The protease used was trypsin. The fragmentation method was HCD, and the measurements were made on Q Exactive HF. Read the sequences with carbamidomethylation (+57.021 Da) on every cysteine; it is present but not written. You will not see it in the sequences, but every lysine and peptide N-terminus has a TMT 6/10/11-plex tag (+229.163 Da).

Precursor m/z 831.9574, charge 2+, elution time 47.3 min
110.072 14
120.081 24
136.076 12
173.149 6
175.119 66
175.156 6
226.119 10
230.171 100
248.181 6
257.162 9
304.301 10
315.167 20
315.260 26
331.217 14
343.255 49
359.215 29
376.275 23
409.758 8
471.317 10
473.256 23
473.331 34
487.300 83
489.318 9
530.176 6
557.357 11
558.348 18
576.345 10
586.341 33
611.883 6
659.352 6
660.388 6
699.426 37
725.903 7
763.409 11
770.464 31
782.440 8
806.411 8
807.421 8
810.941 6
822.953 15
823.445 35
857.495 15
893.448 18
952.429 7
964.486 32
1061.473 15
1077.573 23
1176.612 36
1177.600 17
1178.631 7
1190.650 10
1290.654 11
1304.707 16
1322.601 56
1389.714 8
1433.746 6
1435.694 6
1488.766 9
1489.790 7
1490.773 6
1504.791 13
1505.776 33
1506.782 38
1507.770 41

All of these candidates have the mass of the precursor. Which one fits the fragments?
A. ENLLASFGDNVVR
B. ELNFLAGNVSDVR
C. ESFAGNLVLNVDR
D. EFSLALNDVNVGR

A, which is ENLLASFGDNVVR. The matched b and y ions number 18 for A, 7 for B, 4 for C and 5 for D.

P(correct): 99%
Annotation: 230.171 is cleaved tag, 487.300 is y4, 175.119 is y1, 699.426 is b4, 1176.612 is b9, 823.445 is parent-NH3^2, 586.341 is b3, 964.486 is y9, 770.464 is b5, 359.215 is b1, 120.081 is F immonium, 473.256 is b2, 1077.573 is y10, 558.348 is a3, 893.448 is y8, 1304.707 is y12, 857.495 is b6, 822.953 is parent-H2O^2, 331.217 is a1, 1290.654 is b10, 1190.650 is y11, 257.162 is y2-NH3, 807.421 is y7 isotope, 806.411 is y7, 1389.714 is b11, 659.352 is y6